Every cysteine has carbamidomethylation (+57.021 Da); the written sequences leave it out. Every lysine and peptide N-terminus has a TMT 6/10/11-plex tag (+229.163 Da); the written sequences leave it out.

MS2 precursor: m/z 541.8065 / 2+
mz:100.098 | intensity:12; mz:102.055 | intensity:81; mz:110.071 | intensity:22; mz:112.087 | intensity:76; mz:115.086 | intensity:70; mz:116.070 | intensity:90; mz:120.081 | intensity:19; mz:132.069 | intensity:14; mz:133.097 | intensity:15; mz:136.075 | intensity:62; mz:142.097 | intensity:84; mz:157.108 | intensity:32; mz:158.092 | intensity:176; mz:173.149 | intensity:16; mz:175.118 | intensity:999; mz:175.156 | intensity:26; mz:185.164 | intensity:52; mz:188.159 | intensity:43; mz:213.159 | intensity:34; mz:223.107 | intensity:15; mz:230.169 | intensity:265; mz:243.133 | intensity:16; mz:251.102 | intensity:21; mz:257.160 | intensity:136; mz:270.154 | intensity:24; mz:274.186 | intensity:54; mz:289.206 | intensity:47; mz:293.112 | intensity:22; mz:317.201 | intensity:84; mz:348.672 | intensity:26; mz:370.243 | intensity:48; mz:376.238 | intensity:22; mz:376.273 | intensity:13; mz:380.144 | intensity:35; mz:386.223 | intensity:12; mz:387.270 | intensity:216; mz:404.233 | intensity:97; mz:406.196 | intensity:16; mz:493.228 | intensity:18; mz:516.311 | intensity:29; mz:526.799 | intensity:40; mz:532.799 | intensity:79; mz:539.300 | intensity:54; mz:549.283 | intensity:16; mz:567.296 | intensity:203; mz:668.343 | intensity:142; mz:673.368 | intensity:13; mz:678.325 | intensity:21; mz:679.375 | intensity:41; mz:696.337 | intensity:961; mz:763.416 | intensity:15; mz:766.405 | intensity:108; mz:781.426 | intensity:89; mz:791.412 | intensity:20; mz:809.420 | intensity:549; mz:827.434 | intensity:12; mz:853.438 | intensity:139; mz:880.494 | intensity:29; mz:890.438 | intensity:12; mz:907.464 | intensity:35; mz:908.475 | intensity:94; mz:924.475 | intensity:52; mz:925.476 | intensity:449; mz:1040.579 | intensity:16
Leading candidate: SSYELVR
Confidence: very high
PTMs: only the fixed ones; Backbone bonds with an ion: 6 of 6; Stretches of unproven order: none
Labelled peaks: immonium E at 102.055, immonium R-NH3 at 112.087, immonium Y at 136.075, y1-H2O at 157.108, y1-NH3 at 158.092, y1 at 175.118, LV-CO internal at 185.164, LV internal at 213.159, SY-CO internal at 223.107, intact tag at 230.169, EL internal at 243.133, SY internal at 251.102, y2-NH3 at 257.160, y2 at 274.186, a1 at 289.206, YE internal at 293.112, b1 at 317.201, y3-NH3 at 370.243, a2 at 376.238, SYE internal at 380.144, b2-H2O at 386.223, y3 at 387.270, b2 at 404.233, YEL internal at 406.196, SYEL internal at 493.228, y4 at 516.311, parent-H2O^2+ at 532.799, a3 at 539.300, b3-H2O at 549.283, b3 at 567.296, a4 at 668.343, b4-H2O at 678.325, y5 at 679.375, b4 at 696.337, y6 at 766.405, a5 at 781.426, b5-H2O at 791.412, b5 at 809.420

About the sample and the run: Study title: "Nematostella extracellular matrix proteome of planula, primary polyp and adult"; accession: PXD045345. Biological source: Nematostella vectensis. Conditions of this sample: material: decellularized mesoglea (extracellular matrix). The enzyme used for digestion was trypsin. Instrument of acquisition: Q Exactive.